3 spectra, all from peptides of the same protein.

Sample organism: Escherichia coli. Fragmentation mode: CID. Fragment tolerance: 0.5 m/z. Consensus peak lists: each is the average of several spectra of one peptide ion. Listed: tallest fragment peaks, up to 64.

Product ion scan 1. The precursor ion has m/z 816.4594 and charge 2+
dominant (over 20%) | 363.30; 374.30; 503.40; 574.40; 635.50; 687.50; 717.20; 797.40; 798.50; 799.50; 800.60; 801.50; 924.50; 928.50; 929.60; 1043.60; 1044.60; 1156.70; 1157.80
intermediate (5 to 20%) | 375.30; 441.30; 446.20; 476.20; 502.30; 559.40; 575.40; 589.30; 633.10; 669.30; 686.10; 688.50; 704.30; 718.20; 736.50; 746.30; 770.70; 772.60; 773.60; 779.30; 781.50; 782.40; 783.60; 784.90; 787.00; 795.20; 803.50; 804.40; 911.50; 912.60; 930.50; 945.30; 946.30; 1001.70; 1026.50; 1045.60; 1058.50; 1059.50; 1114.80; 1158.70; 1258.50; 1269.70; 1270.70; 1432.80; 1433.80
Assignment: AQYLIDQLLAEARK
ID confidence: 99%
Fragment ions: 363.30 -> b3; 374.30 -> y3; 375.30 -> y3+i; 476.20 -> b4; 503.40 -> y4; 574.40 -> y5; 575.40 -> y5+i; 589.30 -> b5; 635.50 -> y11(2+); 687.50 -> y6; 688.50 -> y6+i; 704.30 -> b6; 717.20 -> y12(2+); 800.60 -> y7; 801.50 -> y7+i; 911.50 -> y8-NH3; 912.60 -> y8-NH3+i; 928.50 -> y8; 929.60 -> y8+i; 1026.50 -> y9-NH3; 1043.60 -> y9; 1044.60 -> y9+i; 1058.50 -> b9; 1059.50 -> b9+i; 1156.70 -> y10; 1157.80 -> y10+i; 1269.70 -> y11; 1270.70 -> y11+i; 1432.80 -> y12; 1433.80 -> y12+i

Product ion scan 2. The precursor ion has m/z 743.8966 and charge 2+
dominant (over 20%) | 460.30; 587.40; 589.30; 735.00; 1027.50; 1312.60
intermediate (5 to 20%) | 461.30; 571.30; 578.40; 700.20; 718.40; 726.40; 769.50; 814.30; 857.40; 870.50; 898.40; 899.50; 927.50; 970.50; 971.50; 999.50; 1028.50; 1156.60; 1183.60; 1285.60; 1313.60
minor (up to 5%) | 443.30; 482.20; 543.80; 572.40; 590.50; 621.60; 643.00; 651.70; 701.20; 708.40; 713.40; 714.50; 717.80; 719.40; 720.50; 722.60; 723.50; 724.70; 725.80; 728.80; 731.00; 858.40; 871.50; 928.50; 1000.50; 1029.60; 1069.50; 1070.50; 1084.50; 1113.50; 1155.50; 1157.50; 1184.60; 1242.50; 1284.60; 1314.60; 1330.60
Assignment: AIESVIREEGVER
ID confidence: 99%
Fragment ions: 443.30 -> y4-NH3; 460.30 -> y4; 461.30 -> y4+i; 482.20 -> b5-H2O; 571.30 -> y5-H2O; 587.40 -> y10(2+); 589.30 -> y5; 718.40 -> y6; 719.40 -> y6+i; 735.00 -> precursor-H2O(2+); 769.50 -> b7; 857.40 -> y7-NH3; 858.40 -> y7-NH3+i; 870.50 -> a8; 898.40 -> b8; 899.50 -> b8+i; 970.50 -> y8-NH3; 971.50 -> y8-NH3+i; 999.50 -> a9; 1027.50 -> b9; 1028.50 -> b9+i; 1069.50 -> y9-NH3; 1084.50 -> b10; 1156.60 -> y10-NH3; 1157.50 -> y10-NH3+i; 1183.60 -> b11; 1184.60 -> b11+i; 1285.60 -> y11-NH3; 1312.60 -> b12; 1313.60 -> b12+i

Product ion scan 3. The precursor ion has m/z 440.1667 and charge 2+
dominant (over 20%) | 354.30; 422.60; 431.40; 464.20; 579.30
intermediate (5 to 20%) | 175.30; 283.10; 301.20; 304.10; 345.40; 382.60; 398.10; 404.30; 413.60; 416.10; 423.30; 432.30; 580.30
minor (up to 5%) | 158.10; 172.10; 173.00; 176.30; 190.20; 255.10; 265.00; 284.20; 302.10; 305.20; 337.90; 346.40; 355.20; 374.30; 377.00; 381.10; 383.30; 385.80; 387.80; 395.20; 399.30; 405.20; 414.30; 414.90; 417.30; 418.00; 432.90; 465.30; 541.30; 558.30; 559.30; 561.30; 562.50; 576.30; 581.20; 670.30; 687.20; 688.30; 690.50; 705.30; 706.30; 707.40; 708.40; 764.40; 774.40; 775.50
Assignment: DGQDC(+57.02)ER
ID confidence: 99%
Fragment ions: 173.00 -> b2; 175.30 -> y1; 283.10 -> b3-H2O; 301.20 -> b3; 304.10 -> y2; 345.40 -> y5-H2O(2+); 354.30 -> y5(2+); 398.10 -> b4-H2O; 399.30 -> b4-H2O+i; 416.10 -> b4; 417.30 -> b4+i; 431.40 -> precursor-H2O(2+); 464.20 -> y3; 465.30 -> y3+i; 558.30 -> b5-H2O; 561.30 -> y4-H2O; 576.30 -> b5; 579.30 -> y4; 580.30 -> y4+i; 687.20 -> b6-H2O; 705.30 -> b6; 706.30 -> b6+i; 707.40 -> y5; 708.40 -> y5+i

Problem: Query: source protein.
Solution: Pyruvate dehydrogenase E1 component (aceE, P0AFG8).

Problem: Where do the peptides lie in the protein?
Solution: AIESVIREEGVER (20-32), AQYLIDQLLAEARK (33-46), DGQDCER (768-774).

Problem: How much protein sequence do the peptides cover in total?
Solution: The protein has 887 residues and they cover 34 of them (4%).